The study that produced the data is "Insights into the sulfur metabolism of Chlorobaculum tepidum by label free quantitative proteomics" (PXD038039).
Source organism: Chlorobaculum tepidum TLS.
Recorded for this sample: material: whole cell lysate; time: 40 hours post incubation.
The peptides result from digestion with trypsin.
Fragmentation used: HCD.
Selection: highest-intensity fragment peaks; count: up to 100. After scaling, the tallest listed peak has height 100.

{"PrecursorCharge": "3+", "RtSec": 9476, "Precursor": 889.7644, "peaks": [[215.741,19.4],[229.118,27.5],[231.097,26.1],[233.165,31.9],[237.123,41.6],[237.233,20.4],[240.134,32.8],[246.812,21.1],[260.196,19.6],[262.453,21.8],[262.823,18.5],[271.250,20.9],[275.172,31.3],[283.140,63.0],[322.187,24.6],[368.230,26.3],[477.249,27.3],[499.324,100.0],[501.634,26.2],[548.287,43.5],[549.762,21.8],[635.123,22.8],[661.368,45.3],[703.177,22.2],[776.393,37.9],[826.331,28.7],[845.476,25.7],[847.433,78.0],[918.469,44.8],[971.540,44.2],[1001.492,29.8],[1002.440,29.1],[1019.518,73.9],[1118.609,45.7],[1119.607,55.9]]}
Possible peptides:
1. LFGSEGVEVTIGSDEQTAADIAAMGAK: very likely, 90%
Modifications: none
Molecular formula: C113H183N29O43S
Calculated monoisotopic mass: 2666.2745 Da
Cleavages seen: 8 of 26
Protein's organism: Chlorobaculum tepidum
Precursor neutral mass: 2666.271 Da
Fragment ions:
233.165  a2
275.172  y3
477.249  y5
548.287  y6
661.368  y7
776.393  y8
847.433  y9
918.469  b9
1001.492  b10-H2O
1019.518  b10